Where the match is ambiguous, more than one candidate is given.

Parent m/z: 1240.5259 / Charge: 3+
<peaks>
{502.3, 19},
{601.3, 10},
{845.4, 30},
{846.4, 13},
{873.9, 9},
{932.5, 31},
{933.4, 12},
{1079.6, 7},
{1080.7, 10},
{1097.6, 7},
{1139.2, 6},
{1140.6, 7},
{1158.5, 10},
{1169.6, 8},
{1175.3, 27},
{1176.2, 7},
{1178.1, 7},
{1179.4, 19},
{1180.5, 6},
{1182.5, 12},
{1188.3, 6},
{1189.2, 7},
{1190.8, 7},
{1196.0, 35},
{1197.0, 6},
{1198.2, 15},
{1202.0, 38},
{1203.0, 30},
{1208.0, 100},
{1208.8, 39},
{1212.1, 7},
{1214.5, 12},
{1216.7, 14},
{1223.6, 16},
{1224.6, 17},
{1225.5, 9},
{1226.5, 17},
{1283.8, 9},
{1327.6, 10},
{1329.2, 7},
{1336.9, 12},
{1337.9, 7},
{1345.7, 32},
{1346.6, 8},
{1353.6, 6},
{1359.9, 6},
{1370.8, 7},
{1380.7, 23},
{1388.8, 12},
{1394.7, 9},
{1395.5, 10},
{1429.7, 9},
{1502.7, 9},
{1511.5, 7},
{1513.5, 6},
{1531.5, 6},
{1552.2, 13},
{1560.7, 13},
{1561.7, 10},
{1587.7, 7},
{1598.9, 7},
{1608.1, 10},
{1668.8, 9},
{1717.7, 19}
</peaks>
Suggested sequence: ERPPFIDLETFNAGS(ph)DAGS(ph)DSEYESPFVGVGNR (possible, 45%); or ERPPFIDLETFNAGS(ph)DAGSDS(ph)EYESPFVGVGNR (unlikely, 20%); or ERPPFIDLETFNAGSDAGS(ph)DS(ph)EYESPFVGVGNR (unlikely, 15%); or other (unlikely, 20%)
Too few site-determining ions to place the modification firmly.
Neutral mass: 3718.556 Da
Peaks accounted for for the first candidate: y5 (502.3) | y6 (601.3) | y8 (845.4) | y8 iso1 (846.4) | y9 (932.5) | y9 iso1 (933.4) | b9-H2O (1079.6) | b9 (1097.6) | y22-H3PO4++ (1139.2) | b20++ (1140.6) | y22++ (1188.3) | p-H3PO4+++ (1208.0) | y11 (1224.6) | y11 iso1 (1225.5) | b11-H2O or y25-H3PO4++ (1327.6) | b11 (1345.7) | b11 iso1 (1346.6) | y12 (1353.6) | b24++ (1394.7) | a13 (1502.7) | b27-H3PO4++ (1511.5) | b14 (1587.7) | y31-H3PO4++ (1668.8) | y31++ (1717.7)

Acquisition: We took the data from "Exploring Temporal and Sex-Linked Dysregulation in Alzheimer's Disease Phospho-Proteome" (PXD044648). The sample was taken from Mus musculus. The sample: material: hippocampus; time: 9 months of age; extract: TiO2-enriched phosphopeptides. Protease for the digest: trypsin. Fragmentation by CID; spectra measured on LTQ Orbitrap Elite. Fragments were measured at unit resolution, so match them within 0.5 m/z.